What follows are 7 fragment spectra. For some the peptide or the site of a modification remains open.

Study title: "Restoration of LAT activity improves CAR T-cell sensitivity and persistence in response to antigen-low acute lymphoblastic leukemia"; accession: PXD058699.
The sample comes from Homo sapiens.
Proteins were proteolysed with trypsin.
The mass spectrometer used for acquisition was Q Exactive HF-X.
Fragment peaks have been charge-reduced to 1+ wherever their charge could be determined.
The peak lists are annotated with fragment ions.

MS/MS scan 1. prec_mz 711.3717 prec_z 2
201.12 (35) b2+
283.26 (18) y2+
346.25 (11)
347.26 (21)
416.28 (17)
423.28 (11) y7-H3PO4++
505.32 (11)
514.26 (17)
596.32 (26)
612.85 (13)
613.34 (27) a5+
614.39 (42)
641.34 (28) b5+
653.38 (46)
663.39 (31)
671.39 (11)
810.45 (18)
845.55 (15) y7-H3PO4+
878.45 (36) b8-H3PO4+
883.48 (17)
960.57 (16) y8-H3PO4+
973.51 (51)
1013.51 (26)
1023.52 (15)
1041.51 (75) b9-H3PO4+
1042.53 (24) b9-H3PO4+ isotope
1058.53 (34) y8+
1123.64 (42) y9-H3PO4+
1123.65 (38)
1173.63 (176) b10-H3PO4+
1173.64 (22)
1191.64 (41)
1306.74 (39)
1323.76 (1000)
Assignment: SLYDR(+6.02)PAS(+79.97)YK(+4.03)K(+4.03)
Probability: 99%
Source protein: Platelet-derived growth factor receptor alpha (PDGFRA, P16234)

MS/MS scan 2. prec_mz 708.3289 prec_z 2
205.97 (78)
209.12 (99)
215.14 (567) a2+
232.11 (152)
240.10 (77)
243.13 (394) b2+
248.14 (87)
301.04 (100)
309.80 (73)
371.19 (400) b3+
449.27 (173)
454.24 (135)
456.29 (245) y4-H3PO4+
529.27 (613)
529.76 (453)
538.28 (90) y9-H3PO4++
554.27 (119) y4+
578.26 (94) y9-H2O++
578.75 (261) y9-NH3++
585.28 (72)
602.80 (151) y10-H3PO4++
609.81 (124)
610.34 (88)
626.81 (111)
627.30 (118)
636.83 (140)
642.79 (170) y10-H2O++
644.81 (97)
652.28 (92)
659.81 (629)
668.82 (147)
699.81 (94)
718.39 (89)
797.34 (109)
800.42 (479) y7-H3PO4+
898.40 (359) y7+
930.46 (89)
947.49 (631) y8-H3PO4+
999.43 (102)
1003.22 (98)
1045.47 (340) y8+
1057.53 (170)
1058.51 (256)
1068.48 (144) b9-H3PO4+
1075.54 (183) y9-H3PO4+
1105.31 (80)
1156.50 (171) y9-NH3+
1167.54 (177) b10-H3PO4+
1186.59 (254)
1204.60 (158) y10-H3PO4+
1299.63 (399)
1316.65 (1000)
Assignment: IEQFSQEHS(+79.97)VK(+4.03)
Probability: 99%
Source protein: CWF19-like protein 2 (CWF19L2, Q2TBE0)

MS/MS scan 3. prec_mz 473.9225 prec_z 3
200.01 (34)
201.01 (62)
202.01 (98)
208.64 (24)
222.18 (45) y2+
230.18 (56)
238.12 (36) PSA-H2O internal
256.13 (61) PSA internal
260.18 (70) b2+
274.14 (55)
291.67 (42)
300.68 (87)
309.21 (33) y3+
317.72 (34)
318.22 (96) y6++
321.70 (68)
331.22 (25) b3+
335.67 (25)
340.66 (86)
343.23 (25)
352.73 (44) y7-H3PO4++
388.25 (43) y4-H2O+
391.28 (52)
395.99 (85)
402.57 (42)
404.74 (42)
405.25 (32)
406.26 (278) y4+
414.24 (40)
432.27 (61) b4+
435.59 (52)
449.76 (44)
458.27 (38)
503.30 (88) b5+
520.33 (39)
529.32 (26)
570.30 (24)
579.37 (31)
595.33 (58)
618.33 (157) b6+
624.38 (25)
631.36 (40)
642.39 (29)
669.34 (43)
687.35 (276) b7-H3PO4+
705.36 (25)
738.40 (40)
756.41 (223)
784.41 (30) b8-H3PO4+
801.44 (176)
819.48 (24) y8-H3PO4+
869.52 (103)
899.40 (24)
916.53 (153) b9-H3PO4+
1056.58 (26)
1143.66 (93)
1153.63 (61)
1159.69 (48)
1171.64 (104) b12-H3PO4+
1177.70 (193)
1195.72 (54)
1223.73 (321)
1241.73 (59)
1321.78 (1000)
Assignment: R(+6.02)PATADS(+79.97)PK(+4.03)PSAK(+4.03)
Probability: 99%
Source protein: Protein ENL (MLLT1, Q03111)

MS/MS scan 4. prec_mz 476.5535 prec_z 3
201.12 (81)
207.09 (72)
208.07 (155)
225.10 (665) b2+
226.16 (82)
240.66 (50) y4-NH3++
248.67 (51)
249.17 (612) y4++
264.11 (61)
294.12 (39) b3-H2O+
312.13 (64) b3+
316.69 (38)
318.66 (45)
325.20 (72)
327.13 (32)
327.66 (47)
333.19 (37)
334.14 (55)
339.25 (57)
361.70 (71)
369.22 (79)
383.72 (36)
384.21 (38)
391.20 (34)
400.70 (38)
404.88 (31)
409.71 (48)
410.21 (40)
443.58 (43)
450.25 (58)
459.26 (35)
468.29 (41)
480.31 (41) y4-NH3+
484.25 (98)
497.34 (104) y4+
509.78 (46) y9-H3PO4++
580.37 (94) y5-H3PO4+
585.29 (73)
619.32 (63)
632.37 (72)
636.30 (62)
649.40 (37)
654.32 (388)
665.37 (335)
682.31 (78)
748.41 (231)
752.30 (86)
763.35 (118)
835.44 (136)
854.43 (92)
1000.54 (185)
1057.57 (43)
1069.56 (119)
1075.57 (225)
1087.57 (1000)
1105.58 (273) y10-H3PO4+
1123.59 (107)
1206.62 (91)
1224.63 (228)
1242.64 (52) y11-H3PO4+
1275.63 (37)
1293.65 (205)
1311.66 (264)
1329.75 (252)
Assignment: SHSTYSST(+79.97)PGR(+6.02)R(+6.02)
Probability: 50%
Competing matches: SHST(+79.97)YSSTPGR(+6.02)R(+6.02) (10%); SHSTYS(+79.97)STPGR(+6.02)R(+6.02) (10%); SHSTYSS(+79.97)TPGR(+6.02)R(+6.02) (5%)
The doubt is over which residue is modified.

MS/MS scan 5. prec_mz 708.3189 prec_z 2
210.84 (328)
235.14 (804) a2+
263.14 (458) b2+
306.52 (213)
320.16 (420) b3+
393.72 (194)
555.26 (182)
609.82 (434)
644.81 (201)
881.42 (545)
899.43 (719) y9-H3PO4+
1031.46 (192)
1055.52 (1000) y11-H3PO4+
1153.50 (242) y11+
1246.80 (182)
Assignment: YVGVSS(+79.97)DSVGGFR(+6.02)
Probability: 45%
Competing matches: YVGVS(+79.97)SDSVGGFR(+6.02) (20%); YVGVSSDS(+79.97)VGGFR(+6.02) (15%)
The doubt is over which residue is modified.
Source protein: Clathrin interactor 1 (CLINT1, Q14677)

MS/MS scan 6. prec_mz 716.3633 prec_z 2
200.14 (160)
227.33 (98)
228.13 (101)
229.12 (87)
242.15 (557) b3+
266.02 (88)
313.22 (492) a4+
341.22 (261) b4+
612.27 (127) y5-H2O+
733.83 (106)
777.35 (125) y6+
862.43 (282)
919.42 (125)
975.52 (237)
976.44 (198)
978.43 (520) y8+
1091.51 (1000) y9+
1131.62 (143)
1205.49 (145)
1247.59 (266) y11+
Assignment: ALGVISNFQSS(+79.97)PK(+4.03)
Probability: 70%
Competing matches: ALGVISNFQS(+79.97)SPK(+4.03) (15%)
The doubt is over which residue is modified.
Source protein: Transmembrane and coiled-coil domains protein 1 (TMCC1, O94876)

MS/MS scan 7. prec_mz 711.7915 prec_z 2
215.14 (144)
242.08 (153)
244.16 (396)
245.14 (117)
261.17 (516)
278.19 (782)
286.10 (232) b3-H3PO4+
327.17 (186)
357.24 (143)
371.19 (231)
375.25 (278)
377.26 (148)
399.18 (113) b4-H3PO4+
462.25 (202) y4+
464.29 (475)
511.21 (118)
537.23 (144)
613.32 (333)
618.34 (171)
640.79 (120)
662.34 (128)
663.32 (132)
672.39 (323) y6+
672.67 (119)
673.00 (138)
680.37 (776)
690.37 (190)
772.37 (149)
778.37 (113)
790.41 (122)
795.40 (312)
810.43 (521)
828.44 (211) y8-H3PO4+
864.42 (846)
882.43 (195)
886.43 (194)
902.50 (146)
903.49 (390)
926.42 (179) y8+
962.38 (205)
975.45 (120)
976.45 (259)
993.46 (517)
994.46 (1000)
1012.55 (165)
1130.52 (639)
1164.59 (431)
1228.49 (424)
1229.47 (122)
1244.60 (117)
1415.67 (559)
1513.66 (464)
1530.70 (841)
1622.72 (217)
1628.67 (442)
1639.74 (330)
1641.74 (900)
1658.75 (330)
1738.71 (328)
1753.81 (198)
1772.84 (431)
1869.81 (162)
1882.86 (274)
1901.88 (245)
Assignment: TS(+79.97)DISS(+79.97)PIGSHR(+6.02)
Probability: 45%
Competing matches: T(+79.97)SDISS(+79.97)PIGSHR(+6.02) (25%); TS(+79.97)DIS(+79.97)SPIGSHR(+6.02) (10%); T(+79.97)SDIS(+79.97)SPIGSHR(+6.02) (5%)
The doubt is over which residue is modified.
Source protein: Zinc finger protein Rlf (RLF, Q13129)